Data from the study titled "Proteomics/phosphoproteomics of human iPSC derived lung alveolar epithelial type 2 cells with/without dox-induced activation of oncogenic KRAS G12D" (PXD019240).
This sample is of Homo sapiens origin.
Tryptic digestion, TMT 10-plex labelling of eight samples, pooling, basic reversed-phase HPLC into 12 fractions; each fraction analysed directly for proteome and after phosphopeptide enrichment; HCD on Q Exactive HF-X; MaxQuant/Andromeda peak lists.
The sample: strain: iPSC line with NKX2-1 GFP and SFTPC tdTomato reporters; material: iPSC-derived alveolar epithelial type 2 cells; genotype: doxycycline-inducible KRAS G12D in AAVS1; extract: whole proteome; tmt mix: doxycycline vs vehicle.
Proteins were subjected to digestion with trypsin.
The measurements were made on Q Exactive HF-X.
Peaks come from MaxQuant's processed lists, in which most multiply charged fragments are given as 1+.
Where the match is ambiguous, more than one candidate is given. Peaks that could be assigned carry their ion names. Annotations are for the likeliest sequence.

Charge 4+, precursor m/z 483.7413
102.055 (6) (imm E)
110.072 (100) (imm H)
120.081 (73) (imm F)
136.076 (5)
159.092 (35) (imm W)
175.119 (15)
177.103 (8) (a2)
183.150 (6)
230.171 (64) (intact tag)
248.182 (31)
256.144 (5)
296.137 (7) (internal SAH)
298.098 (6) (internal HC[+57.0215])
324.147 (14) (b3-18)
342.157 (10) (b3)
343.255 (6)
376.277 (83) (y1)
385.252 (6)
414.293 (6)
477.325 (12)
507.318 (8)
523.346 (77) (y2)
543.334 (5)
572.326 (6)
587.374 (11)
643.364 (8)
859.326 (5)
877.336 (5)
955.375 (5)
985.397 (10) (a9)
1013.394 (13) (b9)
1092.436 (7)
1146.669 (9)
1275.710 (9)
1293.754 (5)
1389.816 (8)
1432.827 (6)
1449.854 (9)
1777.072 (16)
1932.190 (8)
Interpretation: GFHC[+57.0215]ESSAHWPIFK[+229.1629], 75%; other, 25%